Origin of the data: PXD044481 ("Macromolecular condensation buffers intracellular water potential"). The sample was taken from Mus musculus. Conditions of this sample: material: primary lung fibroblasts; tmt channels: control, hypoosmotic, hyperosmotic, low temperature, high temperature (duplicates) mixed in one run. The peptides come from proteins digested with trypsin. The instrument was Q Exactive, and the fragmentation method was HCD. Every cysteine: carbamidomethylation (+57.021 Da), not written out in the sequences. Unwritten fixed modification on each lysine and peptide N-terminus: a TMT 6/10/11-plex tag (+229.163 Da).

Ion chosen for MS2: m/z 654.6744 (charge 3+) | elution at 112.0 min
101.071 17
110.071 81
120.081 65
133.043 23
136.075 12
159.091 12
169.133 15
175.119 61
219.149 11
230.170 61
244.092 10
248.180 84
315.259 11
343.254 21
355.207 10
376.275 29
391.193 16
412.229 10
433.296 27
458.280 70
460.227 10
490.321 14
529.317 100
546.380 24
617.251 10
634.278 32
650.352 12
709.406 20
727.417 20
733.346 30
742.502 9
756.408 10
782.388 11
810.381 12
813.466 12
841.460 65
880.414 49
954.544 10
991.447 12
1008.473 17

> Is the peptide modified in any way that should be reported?
No, none.

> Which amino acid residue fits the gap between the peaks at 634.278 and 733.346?
Here the gap is 99.068, a match for valine (V) with its residue mass of 99.068.

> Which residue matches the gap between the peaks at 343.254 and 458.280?
A gap of 115.026 fits aspartate (D), residue mass 115.027.

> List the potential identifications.
LDAPTNLQFVNETDR (prob. 0.99)

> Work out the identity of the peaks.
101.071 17 imm. Q
110.071 81 ?
120.081 65 imm. F
133.043 23 ?
136.075 12 ?
159.091 12 ?
169.133 15 ?
175.119 61 y1
219.149 11 ?
230.170 61 whole tag
244.092 10 internal-NE
248.180 84 ?
315.259 11 a1
343.254 21 b1
355.207 10 ?
376.275 29 ?
391.193 16 y3
412.229 10 ?
433.296 27 ?
458.280 70 b2
460.227 10 ?
490.321 14 ?
529.317 100 b3
546.380 24 ?
617.251 10 y5-NH3
634.278 32 y5
650.352 12 ?
709.406 20 b5-H2O
727.417 20 b5
733.346 30 y6
742.502 9 ?
756.408 10 ?
782.388 11 ?
810.381 12 y14++
813.466 12 a6
841.460 65 b6
880.414 49 y7
954.544 10 b7
991.447 12 y8-NH3
1008.473 17 y8

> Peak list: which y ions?
y1, y3, y5, y6, y7, y8 and y14.

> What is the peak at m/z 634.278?
That's y5 at m/z 634.278, in other words the last 5 residues (NETDR), charge 1+.

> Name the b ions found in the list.
b1, b2, b3, b5, b6 and b7.